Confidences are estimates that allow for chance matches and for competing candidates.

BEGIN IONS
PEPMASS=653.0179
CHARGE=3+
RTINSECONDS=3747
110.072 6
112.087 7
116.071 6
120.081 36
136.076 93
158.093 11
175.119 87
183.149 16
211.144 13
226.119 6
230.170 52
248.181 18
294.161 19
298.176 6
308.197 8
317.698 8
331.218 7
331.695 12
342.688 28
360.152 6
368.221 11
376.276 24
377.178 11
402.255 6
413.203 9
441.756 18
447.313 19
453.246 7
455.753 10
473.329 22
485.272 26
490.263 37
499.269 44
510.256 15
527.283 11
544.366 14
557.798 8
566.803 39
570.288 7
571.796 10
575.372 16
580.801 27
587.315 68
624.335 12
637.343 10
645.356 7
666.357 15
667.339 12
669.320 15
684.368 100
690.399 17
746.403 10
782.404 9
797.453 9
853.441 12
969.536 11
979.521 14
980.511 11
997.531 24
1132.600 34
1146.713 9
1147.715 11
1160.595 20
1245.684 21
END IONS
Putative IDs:
1. [TMT6plex]-RFETFSYLPPLSDR	secure
Mods: a TMT 6/10/11-plex tag on the N-terminus
Calculated monoisotopic mass: 1956.0308 Da
Precursor mass error: +0.5 ppm
Matched intensity: 71%
Backbone bonds with an ion: 9 of 13
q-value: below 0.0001
Protein match: Ribulose bisphosphate carboxylase small subunit (cbbS, Q31NB2)
Residues: 11-24
Precursor neutral mass: 1956.032 Da
Residues whose order the peaks leave open: R1-E3, T4-F5, S12-D13
Interpreted peaks:
112.087: imm(R-NH3)
120.081: imm(F)
136.076: imm(Y)
158.093: y1-NH3
175.119: y1
183.149: internal-LP-CO
211.144: internal-LP
230.170: tag ion
294.161: y5^2
298.176: internal-PLS
308.197: internal-LPP
331.695: b3^2
342.688: y6^2
360.152: y3-NH3
377.178: y3
413.203: internal-PLSD
455.753: b5^2
490.263: y4
499.269: b6^2
510.256: internal-PPLSD
570.288: y5-NH3
571.796: b7-H2O^2
580.801: b7^2
587.315: y5
637.343: b8^2
645.356: b3-NH3
666.357: y6-H2O
667.339: y6-NH3
684.368: y6
746.403: b4-NH3
797.453: y7
969.536: a6
979.521: b6-H2O
980.511: b6-NH3
997.531: b6
1132.600: a7
1160.595: b7

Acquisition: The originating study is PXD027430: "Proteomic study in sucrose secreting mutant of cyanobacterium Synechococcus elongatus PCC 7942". The sample under study is from Synechococcus elongatus PCC 7942 = FACHB-805. Experimental condition: strain: PCC 7942. Proteolysis was carried out with trypsin. The instrument used was Q Exactive HF.